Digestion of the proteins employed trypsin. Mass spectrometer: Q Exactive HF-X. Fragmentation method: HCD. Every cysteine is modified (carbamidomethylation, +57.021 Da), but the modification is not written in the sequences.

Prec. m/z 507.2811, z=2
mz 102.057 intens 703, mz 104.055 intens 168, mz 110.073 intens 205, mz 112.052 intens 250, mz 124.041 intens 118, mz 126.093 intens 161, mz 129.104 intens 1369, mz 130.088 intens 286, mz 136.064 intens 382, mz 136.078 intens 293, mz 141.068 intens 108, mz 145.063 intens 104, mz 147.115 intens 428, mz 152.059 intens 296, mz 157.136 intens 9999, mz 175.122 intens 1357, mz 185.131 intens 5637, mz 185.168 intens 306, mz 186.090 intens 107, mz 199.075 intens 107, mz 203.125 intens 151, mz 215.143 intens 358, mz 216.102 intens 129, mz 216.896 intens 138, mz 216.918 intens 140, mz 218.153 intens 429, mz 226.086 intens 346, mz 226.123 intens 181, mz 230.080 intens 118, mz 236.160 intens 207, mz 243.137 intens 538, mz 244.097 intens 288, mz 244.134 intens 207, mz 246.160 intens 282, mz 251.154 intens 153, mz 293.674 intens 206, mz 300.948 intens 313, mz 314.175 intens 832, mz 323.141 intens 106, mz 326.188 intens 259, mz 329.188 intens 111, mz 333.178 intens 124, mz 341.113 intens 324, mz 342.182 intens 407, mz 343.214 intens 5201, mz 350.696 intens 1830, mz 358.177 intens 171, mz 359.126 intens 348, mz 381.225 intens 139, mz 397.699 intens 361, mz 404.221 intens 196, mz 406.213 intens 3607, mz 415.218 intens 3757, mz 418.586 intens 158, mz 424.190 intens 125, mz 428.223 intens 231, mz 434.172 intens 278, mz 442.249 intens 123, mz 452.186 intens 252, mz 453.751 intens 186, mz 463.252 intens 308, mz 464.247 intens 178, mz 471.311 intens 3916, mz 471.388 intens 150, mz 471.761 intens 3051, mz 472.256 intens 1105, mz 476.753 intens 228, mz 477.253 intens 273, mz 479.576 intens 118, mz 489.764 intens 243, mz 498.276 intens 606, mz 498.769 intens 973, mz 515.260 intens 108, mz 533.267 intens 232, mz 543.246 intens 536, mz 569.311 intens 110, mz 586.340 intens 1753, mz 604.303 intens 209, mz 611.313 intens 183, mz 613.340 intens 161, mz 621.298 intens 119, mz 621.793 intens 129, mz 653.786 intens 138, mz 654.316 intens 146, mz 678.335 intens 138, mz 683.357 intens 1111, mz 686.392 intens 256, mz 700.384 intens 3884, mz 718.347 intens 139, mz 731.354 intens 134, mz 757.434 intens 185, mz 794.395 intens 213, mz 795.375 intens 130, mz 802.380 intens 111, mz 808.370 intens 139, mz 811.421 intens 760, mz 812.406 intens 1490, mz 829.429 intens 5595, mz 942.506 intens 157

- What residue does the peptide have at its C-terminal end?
  R = arginine.

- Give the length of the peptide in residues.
  Number of residues: 9.

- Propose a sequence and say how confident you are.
  ALENDKPAR
Confidence in the match: 0.99
Alternative assignments: none in contention

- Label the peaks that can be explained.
  y1 175.122; y2 246.160; y3 343.214; y4 471.311; y4++ 236.160; y5 586.340; y5++ 293.674; y6 700.384; y6++ 350.696; y7 829.429; y7++ 415.218; y8 942.506; y8++ 471.761; b2 185.131; b3 314.175; b4 428.223; b5 543.246; y3-NH3 326.188; y5-NH3 569.311; y6-NH3 683.357; y6-NH3++ 342.182; y7-H2O 811.421; y7-NH3 812.406; y7-H2O++ 406.213; y8-NH3++ 463.252; b6-NH3 654.316; a2 157.136; precursor-H2O++ 498.276; precursor-NH3++ 498.769; LE-CO internal 215.143; EN-CO internal 216.102; EN-H2O internal 226.086; ND internal 230.080; LE internal 243.137; EN internal 244.097; DK internal 244.134; END-H2O internal 341.113; NDK internal 358.177; END internal 359.126; E immonium 102.057

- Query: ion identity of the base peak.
  m/z 157.136 = a2; the first 2 residues (AL), charge 1+, minus CO.

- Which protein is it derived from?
  Ribosome-binding ATPase YchF (engD, A0A1D2KFK5, Brochothrix thermosphacta), residues 171 to 179.

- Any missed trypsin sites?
  No missed cleavages.